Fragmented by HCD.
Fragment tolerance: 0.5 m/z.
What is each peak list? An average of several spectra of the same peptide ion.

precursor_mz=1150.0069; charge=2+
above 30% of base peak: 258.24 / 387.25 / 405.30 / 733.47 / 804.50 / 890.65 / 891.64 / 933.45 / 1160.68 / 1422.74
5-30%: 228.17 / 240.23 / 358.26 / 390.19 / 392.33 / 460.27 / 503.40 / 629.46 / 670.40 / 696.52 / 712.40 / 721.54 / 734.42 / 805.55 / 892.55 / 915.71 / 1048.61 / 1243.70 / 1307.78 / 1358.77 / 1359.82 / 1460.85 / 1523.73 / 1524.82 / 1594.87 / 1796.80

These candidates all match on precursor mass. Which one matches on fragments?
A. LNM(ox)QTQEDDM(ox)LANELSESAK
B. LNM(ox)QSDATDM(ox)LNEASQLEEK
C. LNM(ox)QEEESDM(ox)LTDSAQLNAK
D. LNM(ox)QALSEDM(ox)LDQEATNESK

Answer: B (LNM(ox)QSDATDM(ox)LNEASQLEEK).

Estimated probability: 99%
Explained peaks: 405.30 = y3, 733.47 = y6, 804.50 = y7, 933.45 = y8, 1160.68 = y10, 1307.78 = y11, 1422.74 = y12, 1523.73 = y13, 1594.87 = y14, 1796.80 = y16, 228.17 = b2, 503.40 = b4, 258.24 = y2-H2O, 387.25 = y3-H2O, 629.46 = y5-NH3, 358.26 = b3-NH3, 734.42 = y6 13C, 805.55 = y7 13C, 1524.82 = y13 13C